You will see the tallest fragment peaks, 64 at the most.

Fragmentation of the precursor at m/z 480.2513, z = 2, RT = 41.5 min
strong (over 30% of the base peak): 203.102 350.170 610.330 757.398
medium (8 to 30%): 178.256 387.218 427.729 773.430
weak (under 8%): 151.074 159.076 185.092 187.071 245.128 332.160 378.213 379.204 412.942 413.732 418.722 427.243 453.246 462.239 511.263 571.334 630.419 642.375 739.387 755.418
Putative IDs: {"DAPRAVFPS": "99%"}
Bond coverage: 5 of 8 | Observed mass: 958.488 Da | Residues whose order the peaks leave open: D1-A2, P3-A5
Matched peaks: 203.102 = y2, 350.170 = y3, 773.430 = y7, 387.218 = y7++, 187.071 = b2, 511.263 = b5, 610.330 = b6, 757.398 = b7, 379.204 = b7++, 427.729 = b8++, 185.092 = y2-H2O, 332.160 = y3-H2O, 755.418 = y7-H2O, 378.213 = y7-H2O++, 413.732 = y8-H2O++, 739.387 = b7-H2O, 418.722 = b8-H2O++, 159.076 = a2, 245.128 = internal-FP, 571.334 = internal-PRAVF

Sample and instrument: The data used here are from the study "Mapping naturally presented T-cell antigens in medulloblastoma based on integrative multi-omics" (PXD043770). This one is from Homo sapiens. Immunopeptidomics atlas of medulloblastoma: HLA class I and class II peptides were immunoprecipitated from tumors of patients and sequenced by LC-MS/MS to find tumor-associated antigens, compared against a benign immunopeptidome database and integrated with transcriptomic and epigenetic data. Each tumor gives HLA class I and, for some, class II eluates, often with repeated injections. Experimental condition: material: brain tumor tissue; clinical group: medulloblastoma; extract: HLA class I immunoprecipitation (W6/32). The experiment did not involve protease digestion of the sample. Acquired on Orbitrap Fusion Lumos with CID.